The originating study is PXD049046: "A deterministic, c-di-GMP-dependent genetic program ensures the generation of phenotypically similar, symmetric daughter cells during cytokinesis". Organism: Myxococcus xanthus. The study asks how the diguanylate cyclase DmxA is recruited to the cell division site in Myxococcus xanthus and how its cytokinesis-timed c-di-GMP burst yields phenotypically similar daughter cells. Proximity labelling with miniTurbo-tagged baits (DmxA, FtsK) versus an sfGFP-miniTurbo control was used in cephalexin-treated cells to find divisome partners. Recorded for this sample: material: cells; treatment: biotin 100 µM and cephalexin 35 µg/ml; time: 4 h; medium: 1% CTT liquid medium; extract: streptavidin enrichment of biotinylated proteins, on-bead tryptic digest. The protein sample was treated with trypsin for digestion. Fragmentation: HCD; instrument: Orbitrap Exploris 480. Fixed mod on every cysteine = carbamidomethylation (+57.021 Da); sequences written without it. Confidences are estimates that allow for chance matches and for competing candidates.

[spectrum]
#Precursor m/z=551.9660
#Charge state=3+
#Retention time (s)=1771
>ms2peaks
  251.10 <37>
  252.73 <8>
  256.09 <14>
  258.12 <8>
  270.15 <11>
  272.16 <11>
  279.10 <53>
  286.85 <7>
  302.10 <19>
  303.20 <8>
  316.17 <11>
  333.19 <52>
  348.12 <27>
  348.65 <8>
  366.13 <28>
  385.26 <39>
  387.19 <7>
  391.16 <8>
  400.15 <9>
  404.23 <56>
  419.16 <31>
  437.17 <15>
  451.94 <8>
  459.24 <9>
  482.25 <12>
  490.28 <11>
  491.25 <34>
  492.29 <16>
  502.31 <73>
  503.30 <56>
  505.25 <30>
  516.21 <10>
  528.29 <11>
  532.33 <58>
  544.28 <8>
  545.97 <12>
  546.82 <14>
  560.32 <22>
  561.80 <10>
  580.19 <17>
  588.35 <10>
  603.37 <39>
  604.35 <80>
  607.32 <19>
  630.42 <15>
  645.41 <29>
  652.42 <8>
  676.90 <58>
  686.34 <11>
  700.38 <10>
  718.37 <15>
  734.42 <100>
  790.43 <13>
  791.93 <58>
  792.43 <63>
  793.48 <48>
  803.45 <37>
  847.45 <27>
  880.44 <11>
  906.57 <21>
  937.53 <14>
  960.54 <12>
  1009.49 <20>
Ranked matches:
1. ADDFLRPGHIFPLR (confidence 99%)
Modified residues: none
Chemical formula: C77H116N22O19
Explained intensity: 34%
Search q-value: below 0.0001
Source protein: 3,4-dihydroxy-2-butanone 4-phosphate synthase (ribB, A0AAE6G099)
Position in protein: 132-145
Residues whose order the peaks leave open: R6-H9, P12-R14
Ions assigned: 385.26 is y3+ | 532.33 is y4+ | 645.41 is y5+ | 546.82 is y9++ | 603.37 is y10++ | 676.90 is y11++ | 734.42 is y12++ | 791.93 is y13++ | 528.29 is y13+++ | 302.10 is b3+ | 1009.49 is b9+ | 505.25 is b9++ | 545.97 is prec-H2O+++ | 792.43 is y13++ isotope